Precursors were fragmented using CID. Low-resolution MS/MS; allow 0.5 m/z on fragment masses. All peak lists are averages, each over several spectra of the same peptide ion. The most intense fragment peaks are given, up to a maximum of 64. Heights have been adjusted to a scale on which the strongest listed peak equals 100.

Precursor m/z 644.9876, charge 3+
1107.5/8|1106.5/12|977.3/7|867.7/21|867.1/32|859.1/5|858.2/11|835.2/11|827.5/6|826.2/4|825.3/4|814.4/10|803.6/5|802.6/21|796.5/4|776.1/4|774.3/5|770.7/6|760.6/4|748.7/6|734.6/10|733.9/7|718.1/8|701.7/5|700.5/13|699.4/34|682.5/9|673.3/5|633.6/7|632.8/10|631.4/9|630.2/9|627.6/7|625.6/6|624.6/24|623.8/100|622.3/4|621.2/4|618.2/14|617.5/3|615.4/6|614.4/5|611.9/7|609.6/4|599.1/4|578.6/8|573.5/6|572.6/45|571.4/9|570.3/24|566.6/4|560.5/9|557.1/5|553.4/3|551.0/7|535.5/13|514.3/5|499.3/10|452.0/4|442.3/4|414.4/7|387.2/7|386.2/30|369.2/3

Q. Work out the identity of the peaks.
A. 386.2 y3, 499.3 y4, 570.3 y5, 699.4 y6, 827.5 y7, 560.5 y9++, 733.9 y12++, 802.6 y13++, 535.5 y13+++, 867.1 y14++, 614.4 b5, 814.4 b7, 1106.5 b9, 618.2 b10++, 682.5 b11++, 718.1 b12++, 369.2 y3-NH3, 387.2 y3 13C, 571.4 y5 13C, 700.5 y6 13C, 1107.5 b9 13C

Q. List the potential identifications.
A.
- TVEHM(+15.99)TVYEKEAIPNR (very high, 99%)

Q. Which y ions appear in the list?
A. y3, y4, y5, y6, y7, y9, y12, y13 and y14.

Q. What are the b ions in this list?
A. b5, b7, b9, b10, b11 and b12.

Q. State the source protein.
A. Glycerophosphocholine cholinephosphodiesterase ENPP6 (Enpp6, B0BND0), residues 292 to 307.

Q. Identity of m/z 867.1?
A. m/z 867.1 is labelled y14++, which refers to the last 14 residues (EHMTVYEKEAIPNR), charge 2+.